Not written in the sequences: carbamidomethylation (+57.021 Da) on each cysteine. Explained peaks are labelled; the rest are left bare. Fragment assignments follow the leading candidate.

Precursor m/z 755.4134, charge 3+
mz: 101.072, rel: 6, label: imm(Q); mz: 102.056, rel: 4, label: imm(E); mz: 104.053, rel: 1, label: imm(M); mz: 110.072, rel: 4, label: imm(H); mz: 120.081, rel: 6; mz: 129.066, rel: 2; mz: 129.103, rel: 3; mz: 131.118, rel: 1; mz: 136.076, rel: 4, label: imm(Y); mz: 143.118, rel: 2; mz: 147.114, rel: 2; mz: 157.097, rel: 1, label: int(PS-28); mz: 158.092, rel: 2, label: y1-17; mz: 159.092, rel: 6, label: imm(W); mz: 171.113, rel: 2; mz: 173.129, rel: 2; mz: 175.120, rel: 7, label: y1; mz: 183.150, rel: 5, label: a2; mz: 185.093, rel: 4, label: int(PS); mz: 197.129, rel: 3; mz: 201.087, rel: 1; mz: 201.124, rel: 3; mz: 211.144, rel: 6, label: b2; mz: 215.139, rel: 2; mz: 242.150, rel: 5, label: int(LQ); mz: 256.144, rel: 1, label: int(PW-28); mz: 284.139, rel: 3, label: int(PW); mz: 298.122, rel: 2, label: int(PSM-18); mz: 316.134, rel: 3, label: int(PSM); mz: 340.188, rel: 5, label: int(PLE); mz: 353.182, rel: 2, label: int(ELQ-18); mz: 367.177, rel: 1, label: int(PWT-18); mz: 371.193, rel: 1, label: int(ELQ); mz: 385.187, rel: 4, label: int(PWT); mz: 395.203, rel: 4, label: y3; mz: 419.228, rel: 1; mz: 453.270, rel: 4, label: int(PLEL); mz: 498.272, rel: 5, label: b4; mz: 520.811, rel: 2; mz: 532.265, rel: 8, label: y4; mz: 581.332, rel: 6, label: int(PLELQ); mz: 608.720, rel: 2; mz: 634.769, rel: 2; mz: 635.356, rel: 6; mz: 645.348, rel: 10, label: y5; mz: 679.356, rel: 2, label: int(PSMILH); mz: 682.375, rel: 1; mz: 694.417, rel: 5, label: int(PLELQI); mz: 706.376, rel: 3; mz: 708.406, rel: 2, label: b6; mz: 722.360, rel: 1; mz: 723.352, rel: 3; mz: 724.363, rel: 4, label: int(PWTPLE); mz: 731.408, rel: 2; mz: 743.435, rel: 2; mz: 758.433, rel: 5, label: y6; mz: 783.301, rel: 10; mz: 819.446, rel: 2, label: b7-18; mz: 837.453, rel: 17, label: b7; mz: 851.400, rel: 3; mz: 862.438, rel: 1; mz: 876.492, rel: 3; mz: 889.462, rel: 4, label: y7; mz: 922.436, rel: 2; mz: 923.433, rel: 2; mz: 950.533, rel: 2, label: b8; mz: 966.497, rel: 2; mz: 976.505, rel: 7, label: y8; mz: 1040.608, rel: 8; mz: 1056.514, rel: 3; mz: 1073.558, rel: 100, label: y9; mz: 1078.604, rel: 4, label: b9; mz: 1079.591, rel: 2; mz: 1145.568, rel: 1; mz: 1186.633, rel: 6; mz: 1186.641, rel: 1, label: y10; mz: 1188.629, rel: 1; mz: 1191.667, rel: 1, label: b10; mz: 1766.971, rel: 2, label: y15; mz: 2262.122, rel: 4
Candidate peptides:
1. LPWTPLELQIPSMILHGYR, 99%
Mods: none
Chemical formula: C107H166N26O26S
Calculated monoisotopic mass: 2263.2187 Da
Precursor mass error: -0.2 ppm
Intensity explained: 73%
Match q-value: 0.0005
Organism: Trypanosoma brucei
Measured neutral mass: 2263.218 Da

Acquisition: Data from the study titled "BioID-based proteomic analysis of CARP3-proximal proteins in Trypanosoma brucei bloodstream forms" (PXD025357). This sample is of Trypanosoma brucei origin. Conditions of this sample: material: cells; time: bloodstream form. Digest: trypsin. Data were collected on Q Exactive. Charge deconvolution was applied to those fragments whose charge was readable.